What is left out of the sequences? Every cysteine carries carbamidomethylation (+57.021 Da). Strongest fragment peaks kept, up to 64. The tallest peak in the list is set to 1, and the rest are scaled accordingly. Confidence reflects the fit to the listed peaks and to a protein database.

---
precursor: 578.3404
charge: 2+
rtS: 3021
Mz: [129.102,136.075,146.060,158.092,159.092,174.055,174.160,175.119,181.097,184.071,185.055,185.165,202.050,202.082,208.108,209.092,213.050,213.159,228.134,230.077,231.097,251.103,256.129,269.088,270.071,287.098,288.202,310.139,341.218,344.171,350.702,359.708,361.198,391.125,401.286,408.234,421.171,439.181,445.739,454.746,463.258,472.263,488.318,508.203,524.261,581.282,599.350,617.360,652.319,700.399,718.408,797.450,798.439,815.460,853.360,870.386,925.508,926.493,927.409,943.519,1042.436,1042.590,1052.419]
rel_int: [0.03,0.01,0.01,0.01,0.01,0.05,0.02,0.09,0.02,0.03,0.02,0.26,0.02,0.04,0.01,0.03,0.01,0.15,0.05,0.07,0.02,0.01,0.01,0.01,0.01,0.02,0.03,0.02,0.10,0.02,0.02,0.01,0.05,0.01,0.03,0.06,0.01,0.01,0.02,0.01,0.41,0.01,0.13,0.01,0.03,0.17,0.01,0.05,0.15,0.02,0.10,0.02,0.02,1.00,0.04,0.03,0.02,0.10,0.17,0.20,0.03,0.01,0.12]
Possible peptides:
#1 LVQPTESLLR (almost certain)
Modified residues: none; Chemical formula: C51H90N14O16; Error: +0.3 ppm; Intensity explained: 68%; Precursor neutral mass: 1154.666 Da; Residues whose order the peaks leave open: none
Marked peaks: 815.460 -> y7; 463.258 -> y8-H2O^2+; 185.165 -> a2; 943.519 -> y8; 213.159 -> b2; 488.318 -> y4; 926.493 -> y8-NH3; 341.218 -> b3; 718.408 -> y6; 175.119 -> y1; 408.234 -> y7^2+; 617.360 -> y5; 228.134 -> VQ internal; 288.202 -> y2; 401.286 -> y3; 231.097 -> TE internal; 797.450 -> y7-H2O; 925.508 -> y8-H2O; 350.702 -> y6-H2O^2+; 798.439 -> y7-NH3; 700.399 -> y6-H2O; 359.708 -> y6^2+; 1042.590 -> y9; 472.263 -> y8^2+; 599.350 -> y5-H2O; 158.092 -> y1-NH3

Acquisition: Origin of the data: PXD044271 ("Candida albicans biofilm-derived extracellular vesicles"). This one is from Candida albicans. Sample conditions: strain: SC5314; material: biofilm-derived extracellular vesicles; medium: RPMI 1640 with HEPES; time: 48 h biofilm growth. Protein digestion was performed with trypsin. What were the spectra measured on? Q Exactive HF.